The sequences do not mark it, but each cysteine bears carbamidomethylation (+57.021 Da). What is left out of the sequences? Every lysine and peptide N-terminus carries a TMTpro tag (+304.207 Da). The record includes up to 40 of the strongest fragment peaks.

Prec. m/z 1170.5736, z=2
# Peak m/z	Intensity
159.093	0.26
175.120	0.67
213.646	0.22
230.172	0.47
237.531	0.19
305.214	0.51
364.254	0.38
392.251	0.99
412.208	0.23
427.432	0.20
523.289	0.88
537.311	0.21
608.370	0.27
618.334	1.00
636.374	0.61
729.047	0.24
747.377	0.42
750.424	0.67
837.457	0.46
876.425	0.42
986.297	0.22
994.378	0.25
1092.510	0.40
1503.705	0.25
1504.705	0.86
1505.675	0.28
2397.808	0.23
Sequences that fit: {"SMLNSPWQSEEEGSWLR": 0.99}
Mods: only the fixed ones
Chemical formula: C96[13C]7H155N25[15N]2O33S
Theoretical neutral mass: 2339.1177 Da
Mass error: +6.4 ppm
Cleavages seen: 10 of 16
Taxon: Mus musculus
Precursor neutral mass: 2339.133 Da
Order not shown by the fragments: P6-Q8, S9-E10, G13-L16
Annotation:
  175.12 y1
  618.33 y5
  747.38 y6
  876.43 y7
  1092.51 y9
  1503.71 y12
  392.25 b1
  523.29 b2
  636.37 b3
  750.42 b4
  837.46 b5
  364.25 a1
  608.37 a3
  159.09 immonium W
  305.21 cleaved tag

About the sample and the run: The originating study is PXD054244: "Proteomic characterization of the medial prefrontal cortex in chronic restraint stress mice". Sample source (organism): Mus musculus. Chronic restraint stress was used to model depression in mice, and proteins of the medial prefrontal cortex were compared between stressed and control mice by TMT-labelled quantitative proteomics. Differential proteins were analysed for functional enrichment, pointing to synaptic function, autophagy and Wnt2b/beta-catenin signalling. Digestion: trypsin. The instrument used was Orbitrap Fusion Lumos.